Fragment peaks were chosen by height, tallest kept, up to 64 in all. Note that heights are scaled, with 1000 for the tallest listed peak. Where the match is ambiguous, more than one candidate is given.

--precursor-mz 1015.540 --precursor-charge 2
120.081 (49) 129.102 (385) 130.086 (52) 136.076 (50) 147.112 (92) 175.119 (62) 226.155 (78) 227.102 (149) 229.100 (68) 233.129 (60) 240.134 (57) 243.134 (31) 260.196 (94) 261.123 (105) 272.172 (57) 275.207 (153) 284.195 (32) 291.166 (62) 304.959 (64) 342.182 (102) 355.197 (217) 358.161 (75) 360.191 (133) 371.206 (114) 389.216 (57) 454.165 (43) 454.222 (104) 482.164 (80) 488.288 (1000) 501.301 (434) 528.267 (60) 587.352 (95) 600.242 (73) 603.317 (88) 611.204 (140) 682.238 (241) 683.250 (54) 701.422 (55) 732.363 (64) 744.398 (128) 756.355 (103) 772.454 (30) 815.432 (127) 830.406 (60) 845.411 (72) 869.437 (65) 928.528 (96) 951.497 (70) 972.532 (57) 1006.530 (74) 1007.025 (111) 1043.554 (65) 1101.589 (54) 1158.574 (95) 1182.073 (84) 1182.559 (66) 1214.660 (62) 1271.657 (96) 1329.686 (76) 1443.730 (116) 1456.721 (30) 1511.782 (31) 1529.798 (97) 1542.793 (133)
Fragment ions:
| m/z | ion |
|---|---|
| 488.288 | b4 |
| 501.301 | y4 |
| 129.102 | y1-H2O |
| 355.197 | int. PEK |
| 275.207 | y2 |
| 227.102 | int. PE |
| 360.191 | int. PYV |
| 1542.793 | y14 |
| 1443.730 | y13 |
| 371.206 | b3-H2O |
| 1007.025 | p-NH3++ |
| 261.123 | int. PY |
| 1529.798 | b14 |
| 587.352 | b5 |
| 147.112 | y1 |
| 226.155 | b2 |
| 358.161 | int. DLE |
| 1006.530 | p-H2O++ |
| 951.497 | y17++ |
| 869.437 | b16-H2O++ |
| 1214.660 | y11 |
| 233.129 | int. PY-CO |
| 389.216 | b3 |
| 972.532 | y9 |
| 701.422 | y6 |
| 1101.589 | y10 |
| 130.086 | y1-NH3 |
| 136.076 | imm(Y) |
| 1511.782 | b14-H2O |
| 243.134 | int. LE |
| 772.454 | y7 |
Candidate sequences:
1) KPYVVNDLEAEASLPEKK | 99%
Molecular formula: C91H148N22O30 | Share of listed intensity explained: 61% | Cleavages seen: 13 of 17 | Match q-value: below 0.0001
Further peaks fit a co-eluting peptide: DGGDHEAPPGHEAGSSSGQLDDLASGASGLPR, charge 3, m/z 1015.45; its peaks: y1 175.119, y2 272.172, b5 482.164, b6 611.204, b7 682.238, y8 744.398, y9 815.432, y12 1158.574, y13 1271.657

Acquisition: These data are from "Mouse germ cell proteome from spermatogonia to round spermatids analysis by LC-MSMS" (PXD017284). Sample species: Mus musculus. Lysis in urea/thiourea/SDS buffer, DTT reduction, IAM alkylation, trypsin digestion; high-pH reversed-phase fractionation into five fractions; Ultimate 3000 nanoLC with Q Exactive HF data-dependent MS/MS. Digest: trypsin. For these measurements the instrument was Q Exactive HF and fragmentation was done by HCD.